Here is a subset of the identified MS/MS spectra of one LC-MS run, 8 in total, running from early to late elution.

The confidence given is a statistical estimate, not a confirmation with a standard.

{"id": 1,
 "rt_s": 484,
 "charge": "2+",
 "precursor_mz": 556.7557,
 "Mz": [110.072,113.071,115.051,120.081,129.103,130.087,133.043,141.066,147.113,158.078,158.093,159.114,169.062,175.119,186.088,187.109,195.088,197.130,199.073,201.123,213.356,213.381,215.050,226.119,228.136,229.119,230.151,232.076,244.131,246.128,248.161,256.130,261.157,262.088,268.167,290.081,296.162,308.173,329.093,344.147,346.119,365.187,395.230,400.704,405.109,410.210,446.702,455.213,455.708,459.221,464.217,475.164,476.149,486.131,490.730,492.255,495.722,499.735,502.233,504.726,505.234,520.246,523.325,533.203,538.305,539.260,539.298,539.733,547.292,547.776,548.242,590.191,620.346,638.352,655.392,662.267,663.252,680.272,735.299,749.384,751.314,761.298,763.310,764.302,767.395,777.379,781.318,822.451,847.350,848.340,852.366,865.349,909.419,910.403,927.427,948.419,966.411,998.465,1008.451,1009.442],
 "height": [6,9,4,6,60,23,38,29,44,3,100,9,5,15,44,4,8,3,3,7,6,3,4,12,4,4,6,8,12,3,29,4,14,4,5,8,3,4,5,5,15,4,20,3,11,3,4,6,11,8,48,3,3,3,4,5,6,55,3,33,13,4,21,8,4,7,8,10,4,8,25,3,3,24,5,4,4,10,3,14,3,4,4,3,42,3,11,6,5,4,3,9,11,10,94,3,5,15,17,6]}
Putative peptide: NAC(+57.02)EDKFTK
Confidence: near certain, 99%
Modifications: carbamidomethylation on C3; Residues whose order the peaks leave open: none
Fragment matches: 147.11 y1 | 248.16 y2 | 395.23 y3 | 523.33 y4 | 638.35 y5 | 767.40 y6 | 927.43 y7 | 464.22 y7^2 | 998.47 y8 | 499.74 y8^2 | 186.09 b2 | 346.12 b3 | 475.16 b4 | 590.19 b5 | 865.35 b7 | 129.10 y1-H2O | 130.09 y1-NH3 | 230.15 y2-H2O | 620.35 y5-H2O | 749.38 y6-H2O | 909.42 y7-H2O | 910.40 y7-NH3 | 455.21 y7-H2O^2 | 455.71 y7-NH3^2 | 490.73 y8-H2O^2 | 169.06 b2-NH3 | 329.09 b3-NH3 | 847.35 b7-H2O | 158.09 a2 | 548.24 precursor-NH3^2 | 232.08 internal AC(+57.02) | 244.13 internal DK | 262.09 internal C(+57.02)E-CO | 290.08 internal C(+57.02)E | 405.11 internal C(+57.02)ED | 476.15 internal AC(+57.02)ED | 533.20 internal C(+57.02)EDK | 120.08 immonium F | 133.04 immonium C(cam)

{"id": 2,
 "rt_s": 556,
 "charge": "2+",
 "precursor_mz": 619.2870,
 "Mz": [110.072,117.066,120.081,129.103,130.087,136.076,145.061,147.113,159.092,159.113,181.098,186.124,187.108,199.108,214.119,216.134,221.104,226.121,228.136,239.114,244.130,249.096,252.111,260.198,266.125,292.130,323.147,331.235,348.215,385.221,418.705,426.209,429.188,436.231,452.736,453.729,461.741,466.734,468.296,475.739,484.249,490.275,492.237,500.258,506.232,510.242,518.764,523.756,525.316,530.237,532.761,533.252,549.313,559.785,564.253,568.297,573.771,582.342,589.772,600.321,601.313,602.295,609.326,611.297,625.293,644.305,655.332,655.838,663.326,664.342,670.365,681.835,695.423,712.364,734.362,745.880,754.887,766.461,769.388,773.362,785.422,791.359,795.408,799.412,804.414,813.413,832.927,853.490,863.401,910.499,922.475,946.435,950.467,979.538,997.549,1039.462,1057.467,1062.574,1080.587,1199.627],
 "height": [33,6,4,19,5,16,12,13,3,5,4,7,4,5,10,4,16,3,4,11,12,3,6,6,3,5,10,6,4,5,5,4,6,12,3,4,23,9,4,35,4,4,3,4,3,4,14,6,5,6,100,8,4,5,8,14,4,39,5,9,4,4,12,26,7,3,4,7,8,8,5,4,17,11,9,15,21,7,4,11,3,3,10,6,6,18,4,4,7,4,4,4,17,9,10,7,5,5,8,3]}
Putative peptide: LNM(+15.99)EAVNQM(+15.99)R
Confidence: very likely, 90%
Modifications: oxidation on M3 and oxidation on M9; Residues whose order the peaks leave open: L1-N2, N7-R10
Fragment matches: 564.25 y4 | 663.33 y5 | 734.36 y6 | 863.40 y7 | 228.14 b2 | 500.26 y4-CH4SO | 670.37 y6-CH4SO | 946.44 y8-CH4SO

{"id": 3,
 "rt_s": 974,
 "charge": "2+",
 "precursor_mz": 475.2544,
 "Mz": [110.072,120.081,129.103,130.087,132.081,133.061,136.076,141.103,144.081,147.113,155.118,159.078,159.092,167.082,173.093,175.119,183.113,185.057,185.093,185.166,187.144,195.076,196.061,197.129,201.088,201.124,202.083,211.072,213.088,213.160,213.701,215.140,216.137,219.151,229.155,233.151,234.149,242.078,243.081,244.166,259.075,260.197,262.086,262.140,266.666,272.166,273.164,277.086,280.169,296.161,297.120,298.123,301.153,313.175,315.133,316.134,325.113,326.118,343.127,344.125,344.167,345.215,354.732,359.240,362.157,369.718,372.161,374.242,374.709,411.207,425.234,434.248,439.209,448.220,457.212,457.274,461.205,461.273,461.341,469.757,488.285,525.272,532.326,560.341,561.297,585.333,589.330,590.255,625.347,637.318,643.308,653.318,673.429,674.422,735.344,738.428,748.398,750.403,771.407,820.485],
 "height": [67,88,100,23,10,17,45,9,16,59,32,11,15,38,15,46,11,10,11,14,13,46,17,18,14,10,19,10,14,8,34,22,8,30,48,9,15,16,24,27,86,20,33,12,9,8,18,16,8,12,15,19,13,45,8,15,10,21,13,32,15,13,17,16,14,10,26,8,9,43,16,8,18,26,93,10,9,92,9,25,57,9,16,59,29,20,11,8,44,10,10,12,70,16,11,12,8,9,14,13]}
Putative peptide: EM(+15.99)LVSNLK
Confidence: near certain, 99%
Modifications: oxidation on M2; Residues whose order the peaks leave open: E1-M2
Fragment matches: 147.11 y1 | 260.20 y2 | 374.24 y3 | 461.27 y4 | 560.34 y5 | 673.43 y6 | 277.09 b2 | 129.10 y1-H2O | 130.09 y1-NH3 | 213.09 b2-CH4SO | 259.08 b2-H2O | 372.16 b3-H2O

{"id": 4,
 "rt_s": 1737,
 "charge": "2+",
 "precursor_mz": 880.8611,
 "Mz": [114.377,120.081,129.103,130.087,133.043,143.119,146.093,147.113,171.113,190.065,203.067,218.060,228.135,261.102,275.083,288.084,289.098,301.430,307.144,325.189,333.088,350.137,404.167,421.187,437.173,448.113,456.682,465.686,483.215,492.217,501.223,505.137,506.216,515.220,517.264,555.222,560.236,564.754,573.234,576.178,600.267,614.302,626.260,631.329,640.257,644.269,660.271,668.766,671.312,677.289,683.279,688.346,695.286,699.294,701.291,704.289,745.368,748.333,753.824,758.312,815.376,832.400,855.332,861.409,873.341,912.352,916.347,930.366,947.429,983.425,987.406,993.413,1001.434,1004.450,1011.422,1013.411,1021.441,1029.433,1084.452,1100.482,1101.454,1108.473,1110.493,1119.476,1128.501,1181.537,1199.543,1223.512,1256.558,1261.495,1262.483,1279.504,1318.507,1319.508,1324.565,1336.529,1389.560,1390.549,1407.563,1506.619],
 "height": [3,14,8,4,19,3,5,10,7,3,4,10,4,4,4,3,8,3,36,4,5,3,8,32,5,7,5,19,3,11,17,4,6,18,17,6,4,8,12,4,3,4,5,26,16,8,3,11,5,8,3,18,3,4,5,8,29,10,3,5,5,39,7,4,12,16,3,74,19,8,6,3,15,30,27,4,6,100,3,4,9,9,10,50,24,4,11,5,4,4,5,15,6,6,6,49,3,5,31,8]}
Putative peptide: SDFSTDSC(+57.02)IAC(+57.02)PSGEK
Confidence: very likely, 90%
Modifications: carbamidomethylation on C8 and carbamidomethylation on C11; Residues whose order the peaks leave open: S1-D2, P12-E15
Fragment matches: 147.11 y1 | 517.26 y5 | 677.29 y6 | 748.33 y7 | 861.41 y8 | 1021.44 y9 | 1108.47 y10 | 1223.51 y11 | 1324.57 y12 | 203.07 b2 | 350.14 b3 | 437.17 b4 | 129.10 y1-H2O | 130.09 y1-NH3 | 660.27 y6-NH3 | 120.08 immonium F | 133.04 immonium C(cam)

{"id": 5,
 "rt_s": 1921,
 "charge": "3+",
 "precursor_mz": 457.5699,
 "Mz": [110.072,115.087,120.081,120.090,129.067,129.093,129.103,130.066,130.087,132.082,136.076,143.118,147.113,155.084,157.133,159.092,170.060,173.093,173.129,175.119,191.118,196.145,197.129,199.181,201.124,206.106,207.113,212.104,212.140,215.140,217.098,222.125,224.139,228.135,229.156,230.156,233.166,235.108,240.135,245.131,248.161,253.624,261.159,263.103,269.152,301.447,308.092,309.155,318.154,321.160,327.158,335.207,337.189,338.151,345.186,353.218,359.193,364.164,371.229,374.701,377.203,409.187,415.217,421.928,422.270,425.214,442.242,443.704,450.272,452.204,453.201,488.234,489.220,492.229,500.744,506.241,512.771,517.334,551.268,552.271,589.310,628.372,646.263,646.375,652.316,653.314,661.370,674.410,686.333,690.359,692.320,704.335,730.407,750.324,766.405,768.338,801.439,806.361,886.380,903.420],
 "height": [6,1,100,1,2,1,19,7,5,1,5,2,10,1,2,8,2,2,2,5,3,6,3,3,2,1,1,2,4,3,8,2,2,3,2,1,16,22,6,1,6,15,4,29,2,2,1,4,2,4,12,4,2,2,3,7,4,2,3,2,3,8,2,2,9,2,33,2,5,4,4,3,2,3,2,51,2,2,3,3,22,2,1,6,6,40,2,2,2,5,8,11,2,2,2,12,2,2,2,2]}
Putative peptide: EKIPPNWEETK
Confidence: near certain, 99%
Modifications: none; Residues whose order the peaks leave open: E1-I3
Fragment matches: 147.11 y1 | 248.16 y2 | 377.20 y3 | 506.24 y4 | 253.62 y4^2 | 692.32 y5 | 806.36 y6 | 903.42 y7 | 500.74 y8^2 | 371.23 b3 | 129.10 y1-H2O | 130.09 y1-NH3 | 359.19 y3-H2O | 488.23 y4-H2O | 489.22 y4-NH3 | 338.15 y5-NH3^2 | 886.38 y7-NH3 | 443.70 y7-NH3^2 | 492.23 y8-NH3^2 | 240.14 b2-H2O | 353.22 b3-H2O | 450.27 b4-H2O | 661.37 b6-H2O | 309.16 internal PPN | 159.09 immonium W

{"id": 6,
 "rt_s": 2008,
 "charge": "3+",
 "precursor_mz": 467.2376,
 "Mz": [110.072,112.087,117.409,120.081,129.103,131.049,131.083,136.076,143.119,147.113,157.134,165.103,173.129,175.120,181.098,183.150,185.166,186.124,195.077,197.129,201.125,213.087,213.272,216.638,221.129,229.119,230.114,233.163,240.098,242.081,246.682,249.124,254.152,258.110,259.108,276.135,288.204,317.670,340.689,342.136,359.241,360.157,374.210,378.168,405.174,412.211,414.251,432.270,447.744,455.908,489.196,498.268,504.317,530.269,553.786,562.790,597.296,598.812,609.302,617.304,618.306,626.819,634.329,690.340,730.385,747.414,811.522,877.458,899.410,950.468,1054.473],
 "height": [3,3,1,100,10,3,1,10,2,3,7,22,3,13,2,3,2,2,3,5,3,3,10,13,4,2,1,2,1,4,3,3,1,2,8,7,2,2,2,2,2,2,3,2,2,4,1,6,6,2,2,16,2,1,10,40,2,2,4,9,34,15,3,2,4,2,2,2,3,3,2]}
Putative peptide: FQETFLSDTRR
Confidence: near certain, 99%
Modifications: none; Residues whose order the peaks leave open: S7-D8, T9-R10
Fragment matches: 175.12 y1 | 432.27 y3 | 216.64 y3^2 | 634.33 y5 | 317.67 y5^2 | 747.41 y6 | 374.21 y6^2 | 447.74 y7^2 | 498.27 y8^2 | 562.79 y9^2 | 626.82 y10^2 | 276.14 b2 | 405.17 b3 | 530.27 y4-NH3 | 617.30 y5-NH3 | 730.39 y6-NH3 | 877.46 y7-NH3 | 553.79 y9-H2O^2 | 618.31 y10-NH3^2 | 259.11 b2-NH3 | 489.20 b4-NH3 | 173.13 internal LS-CO | 201.13 internal LS | 221.13 internal TF-CO | 230.11 internal QE-CO | 240.10 internal QE-H2O | 249.12 internal TF | 258.11 internal QE | 360.16 internal ETF-H2O | 378.17 internal ETF | 112.09 immonium R-NH3 | 120.08 immonium F

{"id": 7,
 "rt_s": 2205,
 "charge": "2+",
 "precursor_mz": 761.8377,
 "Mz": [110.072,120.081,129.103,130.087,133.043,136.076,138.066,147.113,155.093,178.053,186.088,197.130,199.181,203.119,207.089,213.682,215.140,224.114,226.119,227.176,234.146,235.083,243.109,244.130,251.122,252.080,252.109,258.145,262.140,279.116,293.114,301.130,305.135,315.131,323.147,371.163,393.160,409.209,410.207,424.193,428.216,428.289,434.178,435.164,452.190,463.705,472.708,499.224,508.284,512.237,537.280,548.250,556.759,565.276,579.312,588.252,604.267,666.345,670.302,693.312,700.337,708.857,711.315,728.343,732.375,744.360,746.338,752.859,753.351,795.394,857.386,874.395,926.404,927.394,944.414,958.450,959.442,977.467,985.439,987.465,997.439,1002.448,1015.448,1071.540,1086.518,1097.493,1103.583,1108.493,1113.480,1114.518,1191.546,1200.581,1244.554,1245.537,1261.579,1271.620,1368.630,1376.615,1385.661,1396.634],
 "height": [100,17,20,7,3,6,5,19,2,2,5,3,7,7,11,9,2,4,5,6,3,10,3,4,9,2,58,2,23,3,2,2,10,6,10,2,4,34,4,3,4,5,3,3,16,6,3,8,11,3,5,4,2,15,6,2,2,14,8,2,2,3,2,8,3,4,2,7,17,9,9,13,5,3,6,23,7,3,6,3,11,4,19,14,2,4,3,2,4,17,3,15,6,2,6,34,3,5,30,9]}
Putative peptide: FMNQQGFGTDYSK
Confidence: very likely, 90%
Modifications: none; Residues whose order the peaks leave open: F1-M2, G6-F7, G8-T9, D10-Y11
Fragment matches: 147.11 y1 | 234.15 y2 | 512.24 y4 | 670.30 y6 | 874.40 y8 | 1002.45 y9 | 1244.55 y11 | 279.12 b2 | 393.16 b3 | 129.10 y1-H2O | 130.09 y1-NH3 | 1113.48 y10-NH3 | 556.76 y10-H2O^2 | 251.12 a2 | 120.08 immonium F | 136.08 immonium Y
Probably co-isolated: HNAEIYESAVFDK (2+, m/z 761.86): 252.11 b2 | 262.14 y2 | 323.15 b3 | 409.21 y3 | 452.19 b4 | 565.28 b5 | 579.31 y5 | 666.35 y6 | 795.39 y7 | 944.41 b8 | 958.45 y8 | 1015.45 b9 | 1071.54 y9 | 1114.52 b10 | 1200.58 y10 | 1261.58 b11 | 1271.62 y11 | 1376.62 b12 | 1385.66 y12

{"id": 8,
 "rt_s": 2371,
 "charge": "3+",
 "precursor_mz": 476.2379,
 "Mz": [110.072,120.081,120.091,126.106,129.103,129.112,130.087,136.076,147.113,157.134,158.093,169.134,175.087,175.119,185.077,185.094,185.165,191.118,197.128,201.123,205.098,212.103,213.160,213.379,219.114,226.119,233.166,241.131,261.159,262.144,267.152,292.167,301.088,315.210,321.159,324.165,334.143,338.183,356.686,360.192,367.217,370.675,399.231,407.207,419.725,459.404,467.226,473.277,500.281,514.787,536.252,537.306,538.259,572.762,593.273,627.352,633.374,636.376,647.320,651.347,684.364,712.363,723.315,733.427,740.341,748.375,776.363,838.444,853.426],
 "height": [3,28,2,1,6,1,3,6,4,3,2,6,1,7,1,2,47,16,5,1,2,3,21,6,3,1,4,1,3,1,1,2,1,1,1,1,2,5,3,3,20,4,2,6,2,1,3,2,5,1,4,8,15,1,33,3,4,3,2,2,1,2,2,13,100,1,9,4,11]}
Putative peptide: TRLEM(+15.99)EIAEYR
Confidence: very likely, 90%
Modifications: oxidation on M5; Residues whose order the peaks leave open: T1-E4
Fragment matches: 175.12 y1 | 338.18 y2 | 467.23 y3 | 538.26 y4 | 651.35 y5 | 500.28 b4 | 647.32 b5 | 324.17 b5^2 | 776.36 b6 | 158.09 y1-NH3 | 321.16 y2-NH3 | 241.13 b2-NH3 | 712.36 b6-CH4SO | 129.11 immonium R | 136.08 immonium Y

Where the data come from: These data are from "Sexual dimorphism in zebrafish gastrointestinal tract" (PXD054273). Sample organism: Danio rerio. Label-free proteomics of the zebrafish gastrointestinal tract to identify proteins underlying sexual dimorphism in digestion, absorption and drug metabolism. The digesting enzyme was trypsin. How were the spectra acquired? On Q Exactive HF, using HCD.